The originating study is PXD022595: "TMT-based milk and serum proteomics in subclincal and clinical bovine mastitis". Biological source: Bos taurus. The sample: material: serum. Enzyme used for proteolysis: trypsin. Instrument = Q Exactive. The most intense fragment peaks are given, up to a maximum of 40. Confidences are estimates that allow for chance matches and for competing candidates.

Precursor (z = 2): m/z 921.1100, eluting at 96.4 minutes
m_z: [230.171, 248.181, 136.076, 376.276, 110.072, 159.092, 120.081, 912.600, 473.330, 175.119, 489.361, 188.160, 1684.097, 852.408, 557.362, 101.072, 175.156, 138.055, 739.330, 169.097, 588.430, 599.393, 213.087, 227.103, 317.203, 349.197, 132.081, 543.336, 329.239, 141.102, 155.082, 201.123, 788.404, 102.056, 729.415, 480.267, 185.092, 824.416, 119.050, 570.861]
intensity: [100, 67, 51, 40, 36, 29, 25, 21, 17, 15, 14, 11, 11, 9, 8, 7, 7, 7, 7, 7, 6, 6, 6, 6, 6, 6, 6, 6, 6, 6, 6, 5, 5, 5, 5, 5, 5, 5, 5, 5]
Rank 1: [TMT6plex]-VNRPFLIAIVLK[TMT6plex], probability 99%
PTMs: a TMT 6/10/11-plex tag on the N-terminus and a TMT 6/10/11-plex tag on K12
Calculated monoisotopic mass: 1840.2068 Da
Matched intensity: 36%
Cleavages seen: 5 of 11
Observed mass: 1840.205 Da
Ions assigned:
  120.081 F immonium
  230.171 tag ion
  329.239 b(1)
  376.276 y(1)
  489.361 y(2)
  570.861 b(8)^2
  588.430 y(3)
  912.600 p-NH3^2